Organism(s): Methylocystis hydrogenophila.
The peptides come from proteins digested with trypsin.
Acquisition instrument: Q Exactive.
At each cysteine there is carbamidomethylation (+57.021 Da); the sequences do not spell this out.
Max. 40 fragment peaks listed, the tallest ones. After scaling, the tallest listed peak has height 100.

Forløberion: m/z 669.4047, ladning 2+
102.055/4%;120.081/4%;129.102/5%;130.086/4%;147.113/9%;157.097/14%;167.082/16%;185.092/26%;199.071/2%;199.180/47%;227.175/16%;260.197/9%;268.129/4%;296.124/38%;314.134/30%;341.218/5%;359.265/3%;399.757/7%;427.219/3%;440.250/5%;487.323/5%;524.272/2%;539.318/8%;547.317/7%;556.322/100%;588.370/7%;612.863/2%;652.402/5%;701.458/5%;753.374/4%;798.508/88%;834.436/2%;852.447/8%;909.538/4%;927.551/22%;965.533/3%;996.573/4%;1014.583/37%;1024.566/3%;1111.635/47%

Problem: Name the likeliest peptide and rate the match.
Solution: LLPSEPLTQVLK - near certain, 99%

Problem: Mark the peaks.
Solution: 556.32 (y10^2), 798.51 (y7), 199.18 (a2), 1111.64 (y10), 296.12 (internal-PSE-H2O), 1014.58 (y9), 314.13 (internal-PSE), 185.09 (internal-PS), 927.55 (y8), 167.08 (internal-PS-H2O), 227.18 (b2), 157.10 (internal-PS-CO), 147.11 (y1), 260.20 (y2), 539.32 (internal-PLTQV), 588.37 (y5), 399.76 (y7^2), 547.32 (y10-H2O^2), 487.32 (y4), 440.25 (internal-PLTQ), 652.40 (internal-PLTQVL), 701.46 (y6), 129.10 (y1-H2O), 341.22 (internal-QVL), 909.54 (y8-H2O), 102.06 (Imm-E), 130.09 (y1-NH3), 996.57 (y9-H2O), 427.22 (internal-LPSE), 359.27 (y3), 524.27 (internal-PSEPL), 612.86 (y11^2)

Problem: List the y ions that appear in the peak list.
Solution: y1, y2, y3, y4, y5, y6, y7, y8, y9, y10 and y11.

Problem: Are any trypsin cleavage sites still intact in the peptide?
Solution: None were missed.

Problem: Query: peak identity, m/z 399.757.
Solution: Peak at m/z 399.757, assigned y7^2: the last 7 residues (PLTQVLK), charge 2+.

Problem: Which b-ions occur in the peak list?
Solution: b2.